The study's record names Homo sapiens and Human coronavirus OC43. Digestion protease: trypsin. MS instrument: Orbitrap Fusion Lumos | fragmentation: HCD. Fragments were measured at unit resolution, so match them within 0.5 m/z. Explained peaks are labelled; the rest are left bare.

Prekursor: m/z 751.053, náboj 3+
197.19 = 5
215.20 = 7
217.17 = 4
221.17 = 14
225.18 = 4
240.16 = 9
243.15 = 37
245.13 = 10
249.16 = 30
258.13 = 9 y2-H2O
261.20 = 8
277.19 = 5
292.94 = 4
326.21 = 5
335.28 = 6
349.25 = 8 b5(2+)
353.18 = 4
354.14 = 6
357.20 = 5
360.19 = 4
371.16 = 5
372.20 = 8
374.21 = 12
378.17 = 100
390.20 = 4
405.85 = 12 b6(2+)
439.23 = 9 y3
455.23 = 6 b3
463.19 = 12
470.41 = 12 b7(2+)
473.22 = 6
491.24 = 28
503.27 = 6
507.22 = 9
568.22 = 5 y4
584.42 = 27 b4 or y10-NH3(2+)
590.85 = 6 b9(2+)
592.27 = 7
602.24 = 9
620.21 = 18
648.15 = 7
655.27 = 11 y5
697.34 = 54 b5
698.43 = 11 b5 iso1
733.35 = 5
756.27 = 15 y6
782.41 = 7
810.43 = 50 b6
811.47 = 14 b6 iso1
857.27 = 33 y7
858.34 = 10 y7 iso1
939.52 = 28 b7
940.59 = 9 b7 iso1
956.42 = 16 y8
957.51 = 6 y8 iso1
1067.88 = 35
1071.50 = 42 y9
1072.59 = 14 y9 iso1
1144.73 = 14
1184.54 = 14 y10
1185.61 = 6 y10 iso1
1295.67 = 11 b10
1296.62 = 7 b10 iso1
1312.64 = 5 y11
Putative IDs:
1) [Carbamidomethyl]-RIQEIIEQLDVTTSEYEK - 0.75
Measured neutral mass: 2250.137 Da